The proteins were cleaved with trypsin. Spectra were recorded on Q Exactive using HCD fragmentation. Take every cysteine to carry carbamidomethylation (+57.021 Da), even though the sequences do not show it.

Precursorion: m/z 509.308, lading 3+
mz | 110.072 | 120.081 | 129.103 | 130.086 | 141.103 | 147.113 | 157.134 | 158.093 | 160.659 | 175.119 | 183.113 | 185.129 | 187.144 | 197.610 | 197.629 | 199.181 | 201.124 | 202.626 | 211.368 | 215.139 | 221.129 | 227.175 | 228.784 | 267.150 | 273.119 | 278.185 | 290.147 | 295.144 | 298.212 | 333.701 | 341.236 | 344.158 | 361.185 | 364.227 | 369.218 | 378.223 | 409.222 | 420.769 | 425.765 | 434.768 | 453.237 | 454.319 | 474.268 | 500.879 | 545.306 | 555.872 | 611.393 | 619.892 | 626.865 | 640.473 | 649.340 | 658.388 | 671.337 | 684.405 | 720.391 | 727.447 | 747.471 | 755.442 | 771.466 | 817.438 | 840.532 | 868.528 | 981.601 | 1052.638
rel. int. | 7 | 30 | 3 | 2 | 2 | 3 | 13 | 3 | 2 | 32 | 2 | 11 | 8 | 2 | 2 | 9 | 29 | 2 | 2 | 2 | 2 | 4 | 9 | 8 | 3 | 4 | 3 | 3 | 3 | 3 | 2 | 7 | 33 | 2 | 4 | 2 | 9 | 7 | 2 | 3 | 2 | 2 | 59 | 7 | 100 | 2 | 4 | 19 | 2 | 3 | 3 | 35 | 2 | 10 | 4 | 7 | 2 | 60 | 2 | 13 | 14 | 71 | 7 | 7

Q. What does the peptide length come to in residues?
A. Residue count: 14.

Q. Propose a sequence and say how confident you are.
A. ALRELTALLAIADR
Confidence in the match: 0.99
Alternative assignments: none in contention

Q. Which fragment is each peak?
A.
y5	545.306
b8	868.528
b7	755.442
y4	474.268
y6	658.388
y3	361.185
y1	175.119
a8	840.532
a2	157.134
b2	185.129
b6	684.405
internal-LL-CO	199.181
internal-LT-CO	187.144
b10	1052.638
b9	981.601
y3-NH3	344.158
a7	727.447
internal-LL	227.175
b7-H2O²⁺	369.218
y2-NH3	273.119
b8²⁺	434.768
internal-ALL	298.212
y2	290.147
b6-H2O²⁺	333.701
y1-NH3	158.093
y7	771.466
b7²⁺	378.223
b8-H2O²⁺	425.765
internal-LT	215.139

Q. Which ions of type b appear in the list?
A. b2, b6, b7, b8, b9 and b10.

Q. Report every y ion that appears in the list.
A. y1, y2, y3, y4, y5, y6 and y7.

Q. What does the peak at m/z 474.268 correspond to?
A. The peak at m/z 474.268 comes from y4, that is, the last 4 residues (IADR), charge 1+.

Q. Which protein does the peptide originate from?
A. Apolipoprotein L 9b (Apol9b, Q8C7I4), residues 37 to 50 (not unique: other genes encoding it, 1).